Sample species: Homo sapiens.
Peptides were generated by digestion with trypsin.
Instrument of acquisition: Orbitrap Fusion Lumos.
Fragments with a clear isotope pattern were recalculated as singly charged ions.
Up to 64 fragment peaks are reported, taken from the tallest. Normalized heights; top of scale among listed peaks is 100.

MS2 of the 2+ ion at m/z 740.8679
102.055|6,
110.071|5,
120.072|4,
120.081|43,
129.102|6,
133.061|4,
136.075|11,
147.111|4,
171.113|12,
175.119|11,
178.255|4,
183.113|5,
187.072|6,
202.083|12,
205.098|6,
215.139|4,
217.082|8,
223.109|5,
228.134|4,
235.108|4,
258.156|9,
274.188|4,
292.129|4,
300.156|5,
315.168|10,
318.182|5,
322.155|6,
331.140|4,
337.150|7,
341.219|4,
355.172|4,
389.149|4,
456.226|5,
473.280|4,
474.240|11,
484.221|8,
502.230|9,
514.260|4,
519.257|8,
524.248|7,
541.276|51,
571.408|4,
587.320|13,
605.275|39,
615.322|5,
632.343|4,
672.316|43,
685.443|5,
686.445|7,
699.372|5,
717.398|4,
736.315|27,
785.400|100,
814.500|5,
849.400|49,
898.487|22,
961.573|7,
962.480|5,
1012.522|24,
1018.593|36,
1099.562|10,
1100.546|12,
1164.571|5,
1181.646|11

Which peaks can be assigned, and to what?
y1 = 175.12 | y2 = 322.16 | y5 = 605.28 | y6 = 736.32 | y7 = 849.40 | y8 = 962.48 | b2 = 171.11 | b3 = 318.18 | b5 = 519.26 | b6 = 632.34 | y2-CH4SO = 258.16 | y5-CH4SO = 541.28 | y6-CH4SO = 672.32 | y7-CH4SO = 785.40 | y8-CH4SO = 898.49 | y10-CH4SO = 1099.56 | b5-NH3 = 502.23 | b6-NH3 = 615.32 | b10-H2O = 1012.52 | int(GFS) = 292.13 | int(SNI) = 315.17 | int(NII) = 341.22 | E immonium = 102.06 | F immonium = 120.08

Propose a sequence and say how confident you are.
LGFSNIIMPGEM(+15.99)R
How sure: very high

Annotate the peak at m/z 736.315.
The peak at m/z 736.315 is the ion y6, which here means the last 6 residues (MPGEMR), charge 1+.

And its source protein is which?
Dedicator of cytokinesis protein 4 (DOCK4, Q8N1I0), residues 389 to 401.

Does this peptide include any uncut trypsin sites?
Missed cleavages: none.

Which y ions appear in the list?
y1, y2, y5, y6, y7 and y8.